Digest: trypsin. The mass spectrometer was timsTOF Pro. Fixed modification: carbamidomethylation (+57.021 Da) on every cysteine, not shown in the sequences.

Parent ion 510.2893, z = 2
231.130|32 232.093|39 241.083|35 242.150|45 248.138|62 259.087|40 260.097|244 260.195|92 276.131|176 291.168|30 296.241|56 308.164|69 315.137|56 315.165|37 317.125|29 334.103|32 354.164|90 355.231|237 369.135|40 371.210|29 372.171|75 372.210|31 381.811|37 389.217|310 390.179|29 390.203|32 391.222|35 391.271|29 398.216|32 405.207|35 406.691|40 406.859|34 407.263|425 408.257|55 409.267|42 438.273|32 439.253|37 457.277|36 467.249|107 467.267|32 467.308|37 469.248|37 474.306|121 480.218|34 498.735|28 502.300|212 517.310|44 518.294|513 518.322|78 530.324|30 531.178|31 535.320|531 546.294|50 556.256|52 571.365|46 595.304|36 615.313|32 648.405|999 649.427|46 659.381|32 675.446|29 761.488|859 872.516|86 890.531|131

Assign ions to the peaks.
260.20	y2
407.26	y3
535.32	y4
648.41	y5
761.49	y6
890.53	y7
259.09	b2
372.17	b3
517.31	y4-18
518.29	y4-17
872.52	y7-18
241.08	b2-18
354.16	b3-18
467.25	b4-18
595.30	b5-18
242.15	internal LQ
248.14	internal QF-28
276.13	internal QF
355.23	internal ILQ
389.22	internal LQF
502.30	internal ILQF

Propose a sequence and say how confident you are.
1. EEILQFIK (confidence 99%)